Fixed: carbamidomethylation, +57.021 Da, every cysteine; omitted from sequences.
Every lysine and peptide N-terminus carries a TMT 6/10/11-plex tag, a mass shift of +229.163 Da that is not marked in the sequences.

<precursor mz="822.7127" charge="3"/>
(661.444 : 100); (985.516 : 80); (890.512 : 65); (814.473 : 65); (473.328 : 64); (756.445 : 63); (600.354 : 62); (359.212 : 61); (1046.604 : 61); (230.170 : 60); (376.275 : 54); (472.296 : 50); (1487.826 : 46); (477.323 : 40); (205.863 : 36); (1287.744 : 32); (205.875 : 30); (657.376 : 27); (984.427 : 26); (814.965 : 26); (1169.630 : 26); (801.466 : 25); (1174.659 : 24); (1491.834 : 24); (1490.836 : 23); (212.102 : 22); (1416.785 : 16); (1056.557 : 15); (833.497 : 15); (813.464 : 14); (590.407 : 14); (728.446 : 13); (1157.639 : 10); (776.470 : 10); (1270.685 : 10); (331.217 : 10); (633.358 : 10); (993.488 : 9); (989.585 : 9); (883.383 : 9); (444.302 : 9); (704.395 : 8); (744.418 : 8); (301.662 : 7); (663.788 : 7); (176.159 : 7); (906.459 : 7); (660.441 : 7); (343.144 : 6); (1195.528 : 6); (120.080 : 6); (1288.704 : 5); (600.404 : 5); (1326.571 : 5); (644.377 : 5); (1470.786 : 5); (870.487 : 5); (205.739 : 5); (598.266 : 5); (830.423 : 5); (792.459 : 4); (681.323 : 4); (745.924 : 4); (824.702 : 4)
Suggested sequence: QYCSDTPNMFSSDACPK
Estimated confidence: 90%
PTMs: only the fixed ones; Molecular formula: C98[13C]8H162N24[15N]2O35S3; Precursor mass error: +3.9 ppm; Cleavages seen: 11 of 16; Measured neutral mass: 2465.116 Da; Order not fixed by the main ion series: Q1-C3, S4-D5, P7-N8, S12-D13
Explained peaks:
m/z 473.33: y2
m/z 230.17: intact tag
m/z 376.28: y1
m/z 984.43: b6
m/z 633.36: y3
m/z 993.49: y7
m/z 883.38: b5
m/z 704.40: y4
m/z 906.46: y6
m/z 1195.53: b8
m/z 120.08: imm. F
m/z 1326.57: b9
m/z 681.32: b3
Probably co-isolated: ELQGVGGDALTK/2 at m/z 823.48, with b2 472.30, y2 477.32, y3 590.41, b3 600.35, b4 657.38, y4 661.44, b5 756.45, y5 776.47, b6 813.46, y6 833.50, b7 870.49, y7 890.51, b8 985.52, y8 989.59, y9 1046.60, b9 1056.56, b10 1169.63, y10 1174.66, b11 1270.69, y11 1287.74

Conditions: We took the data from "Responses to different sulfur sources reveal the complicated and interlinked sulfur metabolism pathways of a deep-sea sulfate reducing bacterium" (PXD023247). The sample is from Oceanidesulfovibrio marinus. Recorded for this sample: run type: fraction series; strain: CS1; material: cells. Peptides were produced with trypsin as the protease. Instrument used: Q Exactive Plus. Fragmentation used: HCD.